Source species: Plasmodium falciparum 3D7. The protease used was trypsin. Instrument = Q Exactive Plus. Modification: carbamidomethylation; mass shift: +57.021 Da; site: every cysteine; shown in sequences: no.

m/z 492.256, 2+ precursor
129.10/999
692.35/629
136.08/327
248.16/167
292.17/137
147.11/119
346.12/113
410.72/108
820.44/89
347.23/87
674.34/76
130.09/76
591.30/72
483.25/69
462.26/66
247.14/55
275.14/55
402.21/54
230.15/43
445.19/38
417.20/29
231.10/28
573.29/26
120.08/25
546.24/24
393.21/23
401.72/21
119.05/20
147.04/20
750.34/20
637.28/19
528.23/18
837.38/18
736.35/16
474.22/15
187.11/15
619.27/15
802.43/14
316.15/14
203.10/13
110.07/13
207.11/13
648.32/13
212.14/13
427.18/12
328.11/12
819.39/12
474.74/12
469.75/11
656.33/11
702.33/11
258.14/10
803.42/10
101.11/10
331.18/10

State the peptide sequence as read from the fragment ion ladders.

Precursor record: m/z 492.256 | charge 2+ | neutral mass 982.497 Da.

y ions, from the C-terminus, starting at water plus a proton (19.018):
y1 147.11: +128.09 = K
y2 248.16: +101.05 = T
y3 347.23: +99.07 = V
y4 462.26: +115.03 = D
y5 591.30: +129.04 = E
y6 692.35: +101.05 = T
y7 820.44: +128.09 = K
Whole peptide (MH+) minus the last y ion: 163.06 = Y

Starting from a proton (1.007), the b series reads from the N-terminus:
b2 292.17: +291.16 = a gap (could be K + Y, in either order)
b3 393.21: +101.04 = T
b5 637.28: +244.07 = a gap (could be D + E, or M(+15.99) + P, in either order)
b6 736.35: +99.07 = V
From the last b ion to the whole peptide (MH+ - H2O): 229.14 = a gap (could be K + T, in either order)

The spectrum is assigned to YKTEDVTK, calculated mass 982.497 Da.

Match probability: 99%
Explained peaks: imm. K = 101.11, y1-H2O+ = 129.10, y1-NH3+ = 130.09, imm. Y = 136.08, y1+ = 147.11, int TE-CO = 203.10, y2-H2O+ = 230.15, int TE = 231.10, y2+ = 248.16, b2-NH3+ = 275.14, b2+ = 292.17, int DVT = 316.15, int TED-H2O = 328.11, int TED = 346.12, y3+ = 347.23, b3+ = 393.21, y7-H2O++ = 401.72, y7-NH3++ = 402.21, y7++ = 410.72, int TEDV = 445.19, y4+ = 462.26, int KTED = 474.22, precursor-H2O++ = 483.25, y5-H2O+ = 573.29, y5+ = 591.30, b5-H2O+ = 619.27, b5+ = 637.28, y6-H2O+ = 674.34, y6+ = 692.35, b6+ = 736.35, y7-H2O+ = 802.43, y7-NH3+ = 803.42, b7-H2O+ = 819.39, y7+ = 820.44